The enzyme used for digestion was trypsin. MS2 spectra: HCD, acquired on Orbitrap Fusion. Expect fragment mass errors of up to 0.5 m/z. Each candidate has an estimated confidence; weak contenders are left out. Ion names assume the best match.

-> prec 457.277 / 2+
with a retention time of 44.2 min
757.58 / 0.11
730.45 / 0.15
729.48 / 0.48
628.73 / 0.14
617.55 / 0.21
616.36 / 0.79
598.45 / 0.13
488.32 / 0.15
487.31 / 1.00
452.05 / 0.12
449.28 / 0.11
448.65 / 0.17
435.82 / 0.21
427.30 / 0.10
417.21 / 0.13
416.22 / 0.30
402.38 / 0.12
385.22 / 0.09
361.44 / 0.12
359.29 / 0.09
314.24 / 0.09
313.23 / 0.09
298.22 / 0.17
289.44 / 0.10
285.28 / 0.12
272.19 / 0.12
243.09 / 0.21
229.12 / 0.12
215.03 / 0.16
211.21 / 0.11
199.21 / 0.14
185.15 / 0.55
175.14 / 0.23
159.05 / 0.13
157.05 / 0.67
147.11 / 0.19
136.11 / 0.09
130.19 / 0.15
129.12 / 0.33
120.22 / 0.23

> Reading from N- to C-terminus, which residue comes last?
It is arginine (R).

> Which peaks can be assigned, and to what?
y5 487.31
y6 616.36
a2 or y1-H2O 157.05
b2 185.15
y7 729.48
y4 416.22
y1 175.14
y6 isotope 617.55
b3 298.22
y5 isotope 488.32
y7 isotope 730.45
y2-NH3 229.12
b4 427.30
y3 359.29

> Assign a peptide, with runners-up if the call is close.
ALIEAGLAR - confident

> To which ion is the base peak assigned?
m/z 487.31 is y5: the last 5 residues (AGLAR), charge 1+.

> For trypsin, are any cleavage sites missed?
No missed sites.

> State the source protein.
UV damage endonuclease UvsE (KEC54_08860, A0AAX3WJN6), residues 121 to 129 (not unique: other genes encoding it, 2).